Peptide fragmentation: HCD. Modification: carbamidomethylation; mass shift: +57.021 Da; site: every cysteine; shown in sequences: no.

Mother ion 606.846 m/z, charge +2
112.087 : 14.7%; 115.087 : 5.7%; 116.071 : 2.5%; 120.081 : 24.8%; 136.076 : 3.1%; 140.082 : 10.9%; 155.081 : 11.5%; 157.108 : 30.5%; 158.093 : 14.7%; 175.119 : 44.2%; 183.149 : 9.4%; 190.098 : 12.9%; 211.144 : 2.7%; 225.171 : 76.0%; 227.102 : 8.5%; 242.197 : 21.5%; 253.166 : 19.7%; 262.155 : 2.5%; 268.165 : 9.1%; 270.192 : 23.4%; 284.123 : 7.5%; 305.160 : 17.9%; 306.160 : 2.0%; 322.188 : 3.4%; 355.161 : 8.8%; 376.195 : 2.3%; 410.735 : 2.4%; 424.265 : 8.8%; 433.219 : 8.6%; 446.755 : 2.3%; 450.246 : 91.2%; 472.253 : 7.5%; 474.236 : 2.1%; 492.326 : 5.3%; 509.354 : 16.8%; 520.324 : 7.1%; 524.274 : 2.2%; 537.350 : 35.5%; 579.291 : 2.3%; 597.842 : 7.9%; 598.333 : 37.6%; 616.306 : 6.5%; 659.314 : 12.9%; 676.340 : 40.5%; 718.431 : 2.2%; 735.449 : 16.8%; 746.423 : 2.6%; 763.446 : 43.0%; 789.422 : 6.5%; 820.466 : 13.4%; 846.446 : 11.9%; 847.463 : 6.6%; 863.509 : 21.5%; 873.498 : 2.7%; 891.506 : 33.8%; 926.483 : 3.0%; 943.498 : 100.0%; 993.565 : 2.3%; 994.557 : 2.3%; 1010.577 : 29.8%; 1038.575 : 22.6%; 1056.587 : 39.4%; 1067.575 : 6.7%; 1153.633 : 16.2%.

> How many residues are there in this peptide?
11 residues in total.

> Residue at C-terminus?
R = arginine.

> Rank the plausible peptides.
RLPGLPEGAFR (confident)

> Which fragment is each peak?
m/z 112.087: immonium R-NH3
m/z 120.081: immonium F
m/z 155.081: int. PG
m/z 157.108: y1-H2O
m/z 158.093: y1-NH3
m/z 175.119: y1
m/z 183.149: int. LP-CO
m/z 211.144: int. LP
m/z 227.102: int. PE
m/z 242.197: a2
m/z 253.166: b2-NH3
m/z 268.165: int. LPG
m/z 270.192: b2
m/z 284.123: int. PEG
m/z 305.160: y2-NH3
m/z 322.188: y2
m/z 355.161: int. PEGA
m/z 376.195: y3-NH3
m/z 410.735: b8++
m/z 424.265: b4
m/z 433.219: y4-NH3
m/z 450.246: y4
m/z 472.253: y9++
m/z 509.354: a5
m/z 520.324: b5-NH3
m/z 537.350: b5
m/z 579.291: y5
m/z 597.842: prec-H2O++
m/z 598.333: prec-NH3++
m/z 659.314: y6-NH3
m/z 676.340: y6
m/z 735.449: a7
m/z 746.423: b7-NH3
m/z 763.446: b7
m/z 789.422: y7
m/z 820.466: b8
m/z 846.446: y8
m/z 863.509: a9
m/z 873.498: b9-H2O
m/z 891.506: b9
m/z 943.498: y9
m/z 1010.577: a10
m/z 1038.575: b10
m/z 1056.587: y10

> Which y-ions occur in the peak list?
y1, y2, y4, y5, y6, y7, y8, y9 and y10.

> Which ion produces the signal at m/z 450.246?
The peak at m/z 450.246 comes from y4, that is, the last 4 residues (GAFR), charge 1+.

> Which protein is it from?
Immunoglobulin superfamily containing leucine-rich repeat protein (ISLR, O14498), residues 61 to 71.

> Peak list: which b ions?
b2, b4, b5, b7, b8, b9 and b10.